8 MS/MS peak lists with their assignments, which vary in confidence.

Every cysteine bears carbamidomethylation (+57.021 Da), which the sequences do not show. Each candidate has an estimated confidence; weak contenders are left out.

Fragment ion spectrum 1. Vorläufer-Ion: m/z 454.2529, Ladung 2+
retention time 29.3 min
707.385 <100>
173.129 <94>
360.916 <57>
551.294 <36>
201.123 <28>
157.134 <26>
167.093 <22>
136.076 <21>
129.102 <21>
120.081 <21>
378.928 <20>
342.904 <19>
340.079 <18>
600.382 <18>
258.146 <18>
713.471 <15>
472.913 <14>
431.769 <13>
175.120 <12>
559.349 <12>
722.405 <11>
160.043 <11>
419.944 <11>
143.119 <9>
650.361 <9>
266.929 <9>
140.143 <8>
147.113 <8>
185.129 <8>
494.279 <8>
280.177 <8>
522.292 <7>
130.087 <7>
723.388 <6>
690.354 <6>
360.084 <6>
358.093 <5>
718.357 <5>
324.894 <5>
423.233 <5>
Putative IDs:
* SLGVGFATR [0.90]
Mass error: -1.2 ppm
Fragment assignments:
m/z 175.120: y1
m/z 494.279: y4
m/z 551.294: y5
m/z 650.361: y6
m/z 707.385: y7
m/z 201.123: b2
m/z 258.146: b3
m/z 690.354: y7-NH3
m/z 173.129: a2
m/z 120.081: imm F

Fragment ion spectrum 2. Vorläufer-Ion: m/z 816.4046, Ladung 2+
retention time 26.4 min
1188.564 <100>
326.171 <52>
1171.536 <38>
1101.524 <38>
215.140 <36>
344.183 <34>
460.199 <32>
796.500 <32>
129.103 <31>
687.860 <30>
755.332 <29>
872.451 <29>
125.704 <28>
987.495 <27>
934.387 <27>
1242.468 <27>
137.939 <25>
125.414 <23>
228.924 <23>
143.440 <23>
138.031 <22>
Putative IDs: no reliable match

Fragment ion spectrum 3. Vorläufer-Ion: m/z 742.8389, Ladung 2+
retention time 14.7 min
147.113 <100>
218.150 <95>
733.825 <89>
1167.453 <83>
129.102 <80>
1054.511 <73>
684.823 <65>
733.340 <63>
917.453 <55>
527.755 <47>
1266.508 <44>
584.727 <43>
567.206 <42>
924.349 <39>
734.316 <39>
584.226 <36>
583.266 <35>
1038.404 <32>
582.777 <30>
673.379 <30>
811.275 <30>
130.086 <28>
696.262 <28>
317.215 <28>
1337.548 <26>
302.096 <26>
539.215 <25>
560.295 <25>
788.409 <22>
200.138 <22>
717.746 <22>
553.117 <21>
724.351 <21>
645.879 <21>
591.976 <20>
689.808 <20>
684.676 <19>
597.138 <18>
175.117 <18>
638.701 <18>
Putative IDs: unassigned

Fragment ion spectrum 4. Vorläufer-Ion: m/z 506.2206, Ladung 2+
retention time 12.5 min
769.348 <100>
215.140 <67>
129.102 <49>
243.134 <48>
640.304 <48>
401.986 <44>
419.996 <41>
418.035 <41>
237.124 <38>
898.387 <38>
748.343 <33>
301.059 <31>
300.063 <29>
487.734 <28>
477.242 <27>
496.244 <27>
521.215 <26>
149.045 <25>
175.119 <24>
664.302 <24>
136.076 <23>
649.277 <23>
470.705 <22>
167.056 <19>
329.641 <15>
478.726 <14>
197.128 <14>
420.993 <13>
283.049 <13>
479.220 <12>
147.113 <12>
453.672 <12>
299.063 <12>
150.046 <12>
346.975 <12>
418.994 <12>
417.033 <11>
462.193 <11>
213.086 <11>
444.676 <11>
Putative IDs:
* [Gln->pyro-Glu]-QIEHCEGR [0.45]
Fragment assignments:
m/z 175.119: y1
m/z 521.215: y4
m/z 329.641: y5++
m/z 197.128: a2

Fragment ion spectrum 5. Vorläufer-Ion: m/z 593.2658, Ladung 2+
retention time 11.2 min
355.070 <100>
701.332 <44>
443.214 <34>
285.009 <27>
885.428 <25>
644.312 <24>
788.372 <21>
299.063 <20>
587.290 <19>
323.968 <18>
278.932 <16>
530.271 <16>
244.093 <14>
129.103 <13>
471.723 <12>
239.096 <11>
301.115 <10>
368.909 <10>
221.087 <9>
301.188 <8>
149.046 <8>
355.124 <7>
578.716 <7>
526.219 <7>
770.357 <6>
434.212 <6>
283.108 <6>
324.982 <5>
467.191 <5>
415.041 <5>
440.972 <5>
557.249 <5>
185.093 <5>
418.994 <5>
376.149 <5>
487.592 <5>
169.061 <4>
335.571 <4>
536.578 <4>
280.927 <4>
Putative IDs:
* [Acetyl]-SGGGPSGGGPGGSGR [0.99]
Mass error: +0.0 ppm
Fragment assignments:
m/z 530.271: y6
m/z 587.290: y7
m/z 644.312: y8
m/z 701.332: y9
m/z 788.372: y10
m/z 885.428: y11
m/z 443.214: y11++
m/z 471.723: y12++
m/z 244.093: b3
m/z 301.115: b4
m/z 770.357: y10-H2O
m/z 434.212: y11-H2O++
m/z 169.061: b2-H2O
m/z 283.108: b4-H2O
m/z 467.191: b6-H2O
m/z 185.093: internal PS

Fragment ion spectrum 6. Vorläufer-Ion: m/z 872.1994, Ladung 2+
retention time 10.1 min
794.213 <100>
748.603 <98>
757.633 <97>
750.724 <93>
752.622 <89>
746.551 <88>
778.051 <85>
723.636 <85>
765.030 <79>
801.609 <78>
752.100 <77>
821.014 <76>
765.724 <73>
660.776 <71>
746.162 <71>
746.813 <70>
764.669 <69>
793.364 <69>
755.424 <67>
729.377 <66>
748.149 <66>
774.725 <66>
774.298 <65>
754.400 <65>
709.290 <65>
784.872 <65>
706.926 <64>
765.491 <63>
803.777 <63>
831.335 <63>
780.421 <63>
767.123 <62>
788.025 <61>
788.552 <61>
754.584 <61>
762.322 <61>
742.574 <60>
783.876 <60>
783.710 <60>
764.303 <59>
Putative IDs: none found

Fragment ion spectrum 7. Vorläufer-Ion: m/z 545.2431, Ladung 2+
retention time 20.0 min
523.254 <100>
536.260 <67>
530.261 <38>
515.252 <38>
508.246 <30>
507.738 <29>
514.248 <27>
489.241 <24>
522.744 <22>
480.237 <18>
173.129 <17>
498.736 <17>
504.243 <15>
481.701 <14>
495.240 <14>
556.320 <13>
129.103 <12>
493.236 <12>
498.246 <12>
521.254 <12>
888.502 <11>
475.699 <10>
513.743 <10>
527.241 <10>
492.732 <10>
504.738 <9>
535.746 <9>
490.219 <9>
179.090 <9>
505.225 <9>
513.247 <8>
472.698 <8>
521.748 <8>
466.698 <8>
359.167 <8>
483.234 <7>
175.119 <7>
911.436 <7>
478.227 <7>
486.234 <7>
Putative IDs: no confident match

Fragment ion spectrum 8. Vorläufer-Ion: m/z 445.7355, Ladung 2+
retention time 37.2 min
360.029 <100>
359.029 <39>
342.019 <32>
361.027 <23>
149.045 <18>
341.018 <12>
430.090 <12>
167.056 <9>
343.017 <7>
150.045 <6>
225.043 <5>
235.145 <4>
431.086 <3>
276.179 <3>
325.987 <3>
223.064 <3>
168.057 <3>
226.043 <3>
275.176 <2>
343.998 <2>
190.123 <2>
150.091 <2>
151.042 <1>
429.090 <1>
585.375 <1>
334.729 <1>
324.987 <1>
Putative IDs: not identified

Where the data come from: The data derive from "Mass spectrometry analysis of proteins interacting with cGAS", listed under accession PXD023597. Species sampled: Homo sapiens. Cell lysates immunoprecipitated with S-protein agarose; eluates separated by SDS-PAGE, whole lane cut into 2-mm slices, trypsin-digested, analysed by LC-MS/MS on an Orbitrap Elite; searched with Proteome Discoverer 2.3 against human UniProt. The sample: strain: HEK293A; material: cell lysate immunoprecipitate; extract: S-protein agarose pull-down, SDS-PAGE gel slices, trypsin digest. Enzyme: trypsin. Acquired on LTQ Orbitrap Elite with HCD.